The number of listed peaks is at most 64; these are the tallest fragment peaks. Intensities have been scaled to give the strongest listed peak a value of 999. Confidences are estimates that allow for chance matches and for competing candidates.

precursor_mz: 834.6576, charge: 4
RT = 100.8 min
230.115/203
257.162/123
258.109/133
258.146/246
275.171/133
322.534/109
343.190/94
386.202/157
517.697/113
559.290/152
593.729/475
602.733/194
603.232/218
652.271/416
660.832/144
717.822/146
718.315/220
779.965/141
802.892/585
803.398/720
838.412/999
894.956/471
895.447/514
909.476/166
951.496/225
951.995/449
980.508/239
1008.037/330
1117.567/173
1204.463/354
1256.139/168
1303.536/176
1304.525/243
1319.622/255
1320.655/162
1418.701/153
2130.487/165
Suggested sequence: TQDEETGDGTTSVIILAGEVMAHAQTYLEQK, 0.90
PTMs: none
Molecular formula: C141H227N37O54S
Intensity explained: 67%
Cleavages seen: 12 of 30
Precursor neutral mass: 3334.601 Da
Order taken from the database: T1-Q2, D3-E5, T6-V13, G18-E19, V20-A22, Q25-E29, Q30-K31
Fragment assignments: y2 275.171; y7 909.476; y8 980.508; y9 1117.567; y9²⁺ 559.290; y12 1418.701; y14²⁺ 802.892; y15²⁺ 838.412; y16²⁺ 894.956; y17²⁺ 951.496; y18²⁺ 1008.037; b2 230.115; b5 603.232; y2-H2O 257.162; y2-NH3 258.146; y3-H2O 386.202; b12-H2O 1204.463; b13-H2O 1303.536; b13-NH3 1304.525; EQ internal 258.109; y14²⁺ 13C 803.398; y17²⁺ 13C 951.995

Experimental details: The runs appear to be proteomic (1 µg total) injections of what may be sand samples, possibly extracted with acetic acid. They fall into two groups (e1 and e2) with three runs each. Proteolysis: trypsin. Acquired with HCD fragmentation.